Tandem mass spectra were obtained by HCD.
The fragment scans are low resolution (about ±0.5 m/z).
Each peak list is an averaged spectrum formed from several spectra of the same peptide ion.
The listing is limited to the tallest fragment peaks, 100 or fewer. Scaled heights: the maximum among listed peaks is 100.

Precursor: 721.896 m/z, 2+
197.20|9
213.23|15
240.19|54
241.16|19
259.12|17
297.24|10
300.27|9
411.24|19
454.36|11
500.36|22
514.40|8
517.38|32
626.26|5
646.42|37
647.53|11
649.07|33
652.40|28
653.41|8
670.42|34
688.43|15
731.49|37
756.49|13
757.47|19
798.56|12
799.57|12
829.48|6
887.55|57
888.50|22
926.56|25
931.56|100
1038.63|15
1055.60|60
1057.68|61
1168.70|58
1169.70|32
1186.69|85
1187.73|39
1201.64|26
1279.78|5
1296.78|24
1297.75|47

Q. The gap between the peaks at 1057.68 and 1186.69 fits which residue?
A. Taking the difference yields 129.01, in agreement with glutamate (E), residue mass 129.04.

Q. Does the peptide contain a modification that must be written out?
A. No, none.

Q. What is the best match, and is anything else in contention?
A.
#1 KQEGLLQEEIQK: 99%

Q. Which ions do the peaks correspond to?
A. b2-NH3 at 240.19 | y4-NH3 at 500.36 | y4 at 517.38 | y5 at 646.42 | y5 iso1 at 647.53 | b11++ or y11-H2O++ at 649.07 | b6-NH3 at 652.40 | b6-NH3 iso1 at 653.41 | y6-H2O at 756.49 | y6-NH3 at 757.47 | y7 at 887.55 | y7 iso1 at 888.50 | b8 at 926.56 | b9-NH3 at 1038.63 | b9 at 1055.60 | y9 at 1057.68 | b10 at 1168.70 | b10 iso1 at 1169.70 | y10 at 1186.69 | y10 iso1 at 1187.73 | b11-NH3 at 1279.78 | b11 at 1296.78 | y11-NH3 at 1297.75

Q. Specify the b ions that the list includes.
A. b8, b9, b10 and b11.

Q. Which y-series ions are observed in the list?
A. y4, y5, y7, y9 and y10.